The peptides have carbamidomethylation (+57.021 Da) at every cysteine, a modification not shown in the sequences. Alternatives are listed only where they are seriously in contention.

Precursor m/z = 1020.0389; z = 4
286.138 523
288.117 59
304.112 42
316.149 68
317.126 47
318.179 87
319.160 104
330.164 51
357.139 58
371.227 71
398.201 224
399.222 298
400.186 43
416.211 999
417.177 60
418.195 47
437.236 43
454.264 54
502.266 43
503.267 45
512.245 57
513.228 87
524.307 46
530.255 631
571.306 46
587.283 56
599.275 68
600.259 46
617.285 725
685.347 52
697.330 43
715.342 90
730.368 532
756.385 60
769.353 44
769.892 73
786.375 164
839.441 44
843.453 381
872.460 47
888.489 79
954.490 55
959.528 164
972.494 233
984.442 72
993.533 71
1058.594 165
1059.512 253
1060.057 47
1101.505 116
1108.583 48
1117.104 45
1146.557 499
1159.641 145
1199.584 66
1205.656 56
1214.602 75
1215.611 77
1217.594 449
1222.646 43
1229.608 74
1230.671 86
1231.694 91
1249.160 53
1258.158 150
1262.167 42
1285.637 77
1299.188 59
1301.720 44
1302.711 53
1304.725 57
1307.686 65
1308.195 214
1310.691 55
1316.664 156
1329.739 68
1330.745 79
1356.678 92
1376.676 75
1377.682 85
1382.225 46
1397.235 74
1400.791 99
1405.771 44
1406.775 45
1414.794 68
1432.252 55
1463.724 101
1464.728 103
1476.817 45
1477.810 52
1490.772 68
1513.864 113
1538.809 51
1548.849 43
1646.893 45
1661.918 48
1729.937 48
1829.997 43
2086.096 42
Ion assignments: 286.138 = b3, 288.117 = int ASE, 304.112 = int SSE, 316.149 = int SEV, 317.126 = int MGQ, 318.179 = int AVF, 319.160 = y3, 330.164 = int SEL, 371.227 = a4, 398.201 = y4-H2O, 399.222 = b4, 416.211 = y4, 512.245 = b5-H2O, 513.228 = y5-NH3, 524.307 = int PILEA, 587.283 = b6, 599.275 = y6-H2O, 600.259 = y6-NH3, 617.285 = y6, 697.330 = b7-H2O, 715.342 = b7, 730.368 = y7, 769.353 = b8-NH3, 786.375 = b8, 843.453 = y8, 954.490 = y9-H2O, 972.494 = y9, 984.442 = b10-H2O, 1146.557 = y11, 1199.584 = y12-H2O, 1214.602 = b12, 1215.611 = b12 M+1, 1217.594 = y12, 1222.646 = b24++, 1249.160 = b25-H2O++, 1258.158 = b25++, 1285.637 = b13, 1299.188 = b26-NH3++, 1307.686 = b26++, 1310.691 = y25++, 1316.664 = y13, 1356.678 = b14, 1432.252 = y28++, 1463.724 = y14, 1464.728 = y14 M+1, 2086.096 = y20
Potential peptides:
- GVEIMGQASEVLAATVGQLHPILEAVFVASSELLSNPDGK (99%)
PTMs: none
Chemical formula: C180H294N46O59S
Calculated monoisotopic mass: 4076.1140 Da
Matched intensity: 63%
Cleavages seen: 22 of 39
Protein: Rapunzel 5 (rpz5, A0A671W2N1)
Location: 18-57
Neutral mass: 4076.126 Da
Order not shown by the fragments: G1-E3, M5-G6, S9-L12, V16-H20, P21-E24, S35-N36, D38-K40

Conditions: The biological material was derived from Sparus aurata. The sample: material: skin mucus; treatment: hypoxia. Enzyme used for proteolysis: trypsin. Spectra were acquired on Q Exactive.